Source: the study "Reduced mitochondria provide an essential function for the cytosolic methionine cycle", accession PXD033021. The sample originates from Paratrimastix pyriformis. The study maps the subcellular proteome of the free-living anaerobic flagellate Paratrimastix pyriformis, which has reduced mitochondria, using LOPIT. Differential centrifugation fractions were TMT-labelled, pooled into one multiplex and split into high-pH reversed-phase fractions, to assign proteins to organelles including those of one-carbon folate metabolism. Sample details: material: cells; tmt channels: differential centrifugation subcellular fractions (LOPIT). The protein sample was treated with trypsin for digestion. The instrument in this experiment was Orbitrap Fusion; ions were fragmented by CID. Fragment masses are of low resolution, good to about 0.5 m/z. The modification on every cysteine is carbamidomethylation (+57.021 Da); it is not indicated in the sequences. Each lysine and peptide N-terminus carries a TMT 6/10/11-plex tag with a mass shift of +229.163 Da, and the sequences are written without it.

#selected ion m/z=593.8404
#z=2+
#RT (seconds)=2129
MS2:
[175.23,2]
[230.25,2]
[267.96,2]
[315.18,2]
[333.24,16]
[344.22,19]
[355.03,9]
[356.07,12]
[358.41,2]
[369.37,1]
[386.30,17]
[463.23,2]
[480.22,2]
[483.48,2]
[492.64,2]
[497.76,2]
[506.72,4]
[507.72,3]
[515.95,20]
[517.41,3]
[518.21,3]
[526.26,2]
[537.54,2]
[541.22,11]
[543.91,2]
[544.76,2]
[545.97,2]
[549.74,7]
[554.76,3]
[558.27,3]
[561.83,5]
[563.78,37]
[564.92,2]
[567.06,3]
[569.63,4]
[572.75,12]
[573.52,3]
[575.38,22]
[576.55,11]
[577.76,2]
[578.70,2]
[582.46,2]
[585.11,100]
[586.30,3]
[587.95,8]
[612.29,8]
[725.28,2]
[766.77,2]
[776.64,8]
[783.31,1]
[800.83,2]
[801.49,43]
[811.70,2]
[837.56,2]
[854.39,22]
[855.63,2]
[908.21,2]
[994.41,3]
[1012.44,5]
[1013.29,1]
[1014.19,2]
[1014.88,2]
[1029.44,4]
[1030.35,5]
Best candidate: RPELEASR
ID confidence: near certain
Molecular formula: C47[13C]4H88N15[15N]O16; Monoisotopic mass: 1185.6669 Da; Backbone bonds with an ion: 4 of 7; Protein: Structural maintenance of chromosomes protein (PAPYR_5151, A0ABQ8UIM5); Residues: 482-489; Observed mass: 1185.666 Da
Peak identities: 175.23: y1, 333.24: y3, 358.41: a1, 386.30: b1, 558.27: y5-NH3, 575.38: y5, 576.55: y5 isotope, 585.11: precursor-H2O^2, 612.29: b3, 801.49: y7, 837.56: b5-NH3, 854.39: b5, 1012.44: b7, 1013.29: b7 isotope